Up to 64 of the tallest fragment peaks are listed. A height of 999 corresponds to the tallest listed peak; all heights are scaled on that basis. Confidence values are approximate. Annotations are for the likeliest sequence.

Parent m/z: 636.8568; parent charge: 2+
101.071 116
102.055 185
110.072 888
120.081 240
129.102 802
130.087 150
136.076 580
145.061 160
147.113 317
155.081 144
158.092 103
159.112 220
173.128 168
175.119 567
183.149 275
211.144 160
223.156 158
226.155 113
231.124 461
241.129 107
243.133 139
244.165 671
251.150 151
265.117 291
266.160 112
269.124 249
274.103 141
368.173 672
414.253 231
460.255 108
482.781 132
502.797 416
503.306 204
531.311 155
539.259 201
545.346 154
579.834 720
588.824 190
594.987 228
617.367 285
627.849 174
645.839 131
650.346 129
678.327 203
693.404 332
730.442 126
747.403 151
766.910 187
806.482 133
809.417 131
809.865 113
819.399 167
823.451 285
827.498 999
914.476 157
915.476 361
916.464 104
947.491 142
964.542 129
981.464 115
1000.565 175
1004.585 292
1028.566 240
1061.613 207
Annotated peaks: Imm-F at 120.08, y1-NH3 at 158.09, y1 at 175.12, a4 at 241.13, b4 at 269.12, y9^2+ at 502.80, y10^2+ at 531.31, y11^2+ at 579.83, prec-H2O^2+ at 627.85, y6 at 693.40, y7 at 806.48, y9 at 1004.59, y10 at 1061.61
Best match: GGPGPTLSFVGKR, almost certain
Modified residues: none
Chemical formula: C57H93N17O16
Theoretical neutral mass: 1271.6986 Da
Mass error: +0.3 ppm
Explained intensity: 22%
Bond coverage: 6 of 12
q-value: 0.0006
Protein match: Telomerase RNA component interacting RNase (Trir, Q9D735)
Residues: 104-116
Protein's organism: Mus musculus
Observed mass: 1271.699 Da
Residues whose order the peaks leave open: P5-T6, S8-K12

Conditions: Taxonomy: Mus musculus. Sample conditions: strain: NRAS-mutated mouse melanoma cells; material: cultured melanoma cells; medium: HAM F-12 with 10% fetal bovine serum; extract: anti-ARAF immunoprecipitation, on-bead tryptic digest. Digestion protease: trypsin. Instrument = Q Exactive HF-X; fragmentation = HCD.